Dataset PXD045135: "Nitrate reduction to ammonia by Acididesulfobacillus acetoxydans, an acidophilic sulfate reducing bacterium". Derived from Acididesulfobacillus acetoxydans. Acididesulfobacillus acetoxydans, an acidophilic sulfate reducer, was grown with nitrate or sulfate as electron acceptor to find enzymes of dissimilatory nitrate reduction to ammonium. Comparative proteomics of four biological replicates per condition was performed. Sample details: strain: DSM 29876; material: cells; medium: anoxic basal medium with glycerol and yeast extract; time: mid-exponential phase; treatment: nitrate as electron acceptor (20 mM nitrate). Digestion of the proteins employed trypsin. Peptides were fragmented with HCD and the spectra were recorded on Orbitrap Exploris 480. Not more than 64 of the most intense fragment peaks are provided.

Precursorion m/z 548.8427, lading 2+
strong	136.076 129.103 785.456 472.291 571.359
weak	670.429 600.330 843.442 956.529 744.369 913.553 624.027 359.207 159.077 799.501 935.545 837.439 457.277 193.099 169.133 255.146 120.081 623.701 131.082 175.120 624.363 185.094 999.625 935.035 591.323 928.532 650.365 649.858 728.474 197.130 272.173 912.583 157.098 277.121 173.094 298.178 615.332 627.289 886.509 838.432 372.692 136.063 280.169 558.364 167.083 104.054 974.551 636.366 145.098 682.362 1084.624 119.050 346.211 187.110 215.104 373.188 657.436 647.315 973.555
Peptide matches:
#1 PSLAAVVLAAGK (probable, 90%)
Modified residues: none
Share of listed intensity explained: 16%
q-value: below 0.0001
Protein match: Bifunctional protein GlmU (glmU, A0A8S0WVV4)
Protein positions: 2-13
Taxon: Acididesulfobacillus acetoxydans
Measured neutral mass: 1095.671 Da
Residues whose order the peaks leave open: V7-L8, A9-K12
Peak identities:
346.211 y4
558.364 y6
657.436 y7
728.474 y8
799.501 y9
912.583 y10
999.625 y11
185.094 b2
298.178 b3
129.103 y1-H2O
187.110 y2-NH3
167.083 b2-H2O
280.169 b3-H2O
157.098 a2
Probable co-eluting peptide: TGYPVFRDEVLKDVVLSPR, 4+, precursor 548.31. Ions: b2 159.077, y1 175.120, y2 272.173, y3 359.207, y4 472.291, y5 571.359, y6 670.429, y7 785.456, y8 913.553